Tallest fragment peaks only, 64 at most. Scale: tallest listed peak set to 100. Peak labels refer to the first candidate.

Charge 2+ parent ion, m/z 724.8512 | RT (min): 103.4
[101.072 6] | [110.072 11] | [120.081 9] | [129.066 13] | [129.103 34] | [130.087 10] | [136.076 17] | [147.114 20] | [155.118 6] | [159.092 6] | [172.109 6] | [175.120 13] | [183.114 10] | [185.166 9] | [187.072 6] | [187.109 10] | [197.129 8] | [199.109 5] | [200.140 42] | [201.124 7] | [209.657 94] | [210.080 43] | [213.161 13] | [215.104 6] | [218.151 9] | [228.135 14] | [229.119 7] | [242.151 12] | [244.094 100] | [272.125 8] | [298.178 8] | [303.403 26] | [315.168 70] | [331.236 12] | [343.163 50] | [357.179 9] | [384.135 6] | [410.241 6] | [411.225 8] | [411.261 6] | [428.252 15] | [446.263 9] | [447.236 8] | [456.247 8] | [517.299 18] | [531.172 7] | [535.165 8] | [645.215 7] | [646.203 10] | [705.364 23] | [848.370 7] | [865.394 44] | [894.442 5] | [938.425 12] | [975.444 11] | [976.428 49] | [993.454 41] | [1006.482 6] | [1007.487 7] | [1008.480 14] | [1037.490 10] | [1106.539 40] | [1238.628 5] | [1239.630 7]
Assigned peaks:
147.11,y1
218.15,y2
331.24,y3
446.26,y4
517.30,y5
705.36,y7
865.39,y8
993.45,y9
1106.54,y10
129.07,b2
244.09,b3
343.16,b4
456.25,b5
129.10,y1-H2O
130.09,y1-NH3
200.14,y2-H2O
201.12,y2-NH3
428.25,y4-H2O
848.37,y8-NH3
975.44,y9-H2O
976.43,y9-NH3
101.07,a2
315.17,a4
185.17,VI-CO internal
187.07,AD internal
187.11,DV-CO internal
213.16,VI internal
215.10,DV internal
229.12,DL internal
242.15,IQ internal
272.13,GDV internal
Peptide matches:
1. AGDVIQC[+57.0215]GMADLAK: 0.99
PTMs: carbamidomethylation on C7; Elemental formula: C59H101N17O21S2; Calculated monoisotopic mass: 1447.6799 Da; Backbone bonds with an ion: 11 of 13; Measured neutral mass: 1447.688 Da; Order taken from the database: A1-G2, G8-M9

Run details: Species of origin: Drosophila melanogaster. Protease used: trypsin. Dissociation method: HCD.